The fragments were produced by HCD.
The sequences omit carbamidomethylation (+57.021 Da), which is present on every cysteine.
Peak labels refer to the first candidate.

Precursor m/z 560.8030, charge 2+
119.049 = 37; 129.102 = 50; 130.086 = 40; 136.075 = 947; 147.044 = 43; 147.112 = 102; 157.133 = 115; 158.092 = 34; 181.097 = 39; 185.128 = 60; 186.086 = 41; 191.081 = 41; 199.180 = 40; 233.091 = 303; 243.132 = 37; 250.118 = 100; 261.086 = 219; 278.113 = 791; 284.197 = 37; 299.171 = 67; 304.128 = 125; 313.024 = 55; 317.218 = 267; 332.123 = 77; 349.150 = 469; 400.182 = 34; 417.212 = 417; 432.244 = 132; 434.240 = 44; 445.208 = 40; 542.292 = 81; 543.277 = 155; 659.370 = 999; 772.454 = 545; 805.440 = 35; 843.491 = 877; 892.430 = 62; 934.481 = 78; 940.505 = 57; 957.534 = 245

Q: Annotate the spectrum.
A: 147.112: y1; 317.218: y3; 432.244: y4; 659.370: y6; 772.454: y7; 843.491: y8; 957.534: y9; 278.113: b2; 349.150: b3; 129.102: y1-18; 130.086: y1-17; 542.292: y5-18; 543.277: y5-17; 940.505: y9-17; 261.086: b2-17; 332.123: b3-17; 445.208: b4-17; 250.118: a2; 157.133: int. AL-28; 158.092: int. NA-28; 185.128: int. AL; 186.086: int. NA; 284.197: int. ALV; 299.171: int. NAL; 400.182: int. VQDG; 136.075: Imm-Y

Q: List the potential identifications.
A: YNALVQDGIK (confident)

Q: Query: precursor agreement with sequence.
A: With a calculated m/z of 560.8035, the error comes to -0.9 ppm.

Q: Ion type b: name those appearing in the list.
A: b2 and b3.

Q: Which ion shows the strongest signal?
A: m/z 659.370 is assigned as y6, that is, the last 6 residues (VQDGIK), charge 1+.